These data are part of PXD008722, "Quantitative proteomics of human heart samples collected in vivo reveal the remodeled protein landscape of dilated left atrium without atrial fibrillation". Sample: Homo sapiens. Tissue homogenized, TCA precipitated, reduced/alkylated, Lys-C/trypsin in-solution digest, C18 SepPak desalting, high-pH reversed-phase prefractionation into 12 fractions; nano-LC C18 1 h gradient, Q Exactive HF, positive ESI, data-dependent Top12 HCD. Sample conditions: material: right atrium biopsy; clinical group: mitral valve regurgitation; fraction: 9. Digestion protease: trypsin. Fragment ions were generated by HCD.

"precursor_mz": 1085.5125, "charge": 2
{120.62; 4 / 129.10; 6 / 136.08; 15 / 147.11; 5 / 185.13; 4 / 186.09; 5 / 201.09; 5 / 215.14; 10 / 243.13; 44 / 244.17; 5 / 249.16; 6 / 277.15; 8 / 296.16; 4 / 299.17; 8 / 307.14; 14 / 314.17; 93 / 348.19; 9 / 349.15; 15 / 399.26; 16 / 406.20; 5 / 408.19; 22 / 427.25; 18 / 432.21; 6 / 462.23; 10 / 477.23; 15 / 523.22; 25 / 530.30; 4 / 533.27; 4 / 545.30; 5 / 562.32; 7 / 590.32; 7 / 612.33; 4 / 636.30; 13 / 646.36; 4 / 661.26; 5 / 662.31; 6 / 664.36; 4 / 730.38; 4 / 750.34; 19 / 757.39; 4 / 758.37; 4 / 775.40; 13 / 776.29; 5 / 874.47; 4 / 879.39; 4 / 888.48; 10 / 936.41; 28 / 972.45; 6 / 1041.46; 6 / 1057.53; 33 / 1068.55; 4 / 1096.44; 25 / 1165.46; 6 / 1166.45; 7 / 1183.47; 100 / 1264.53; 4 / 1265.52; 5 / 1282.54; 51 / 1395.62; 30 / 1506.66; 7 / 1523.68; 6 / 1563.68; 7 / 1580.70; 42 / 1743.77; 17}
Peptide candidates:
1. LEALYGQLVSC(+57.02)GENLDTC(+57.02)K: 99%
Molecular formula: C91H148N24O33S2; Theoretical neutral mass: 2169.0082 Da; Precursor mass error: +1.0 ppm; Explained intensity: 87%; Backbone bonds with an ion: 17 of 18; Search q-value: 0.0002; Source protein: Fibronectin type III and SPRY domain-containing protein 2 (FSD2, A1L4K1); Precursor neutral mass: 2169.010 Da
Ion assignments: {"y1": 147.11, "y2": 307.14, "y3": 408.19, "y4": 523.22, "y5": 636.30, "y6": 750.34, "y7": 879.39, "y8": 936.41, "y9": 1096.44, "y10": 1183.47, "y11": 1282.54, "y12": 1395.62, "y13": 1523.68, "y14": 1580.70, "y15": 1743.77, "b2": 243.13, "b3": 314.17, "b4": 427.25, "b5": 590.32, "b7": 775.40, "b8": 888.48, "y1-H2O": 129.10, "y10-H2O": 1165.46, "y10-NH3": 1166.45, "y11-H2O": 1264.53, "y11-NH3": 1265.52, "y13-NH3": 1506.66, "y14-NH3": 1563.68, "b3-H2O": 296.16, "b7-H2O": 757.39, "b7-NH3": 758.37, "a2": 215.14, "a4": 399.26, "a5": 562.32, "int(AL)": 185.13, "int(GQ)": 186.09, "int(EA)": 201.09, "int(LY-CO)": 249.16, "int(LY)": 277.15, "int(GQL)": 299.17, "int(ALY)": 348.19, "int(YGQ)": 349.15, "int(LYGQ)": 462.23, "int(EALY)": 477.23, "imm. Y": 136.08}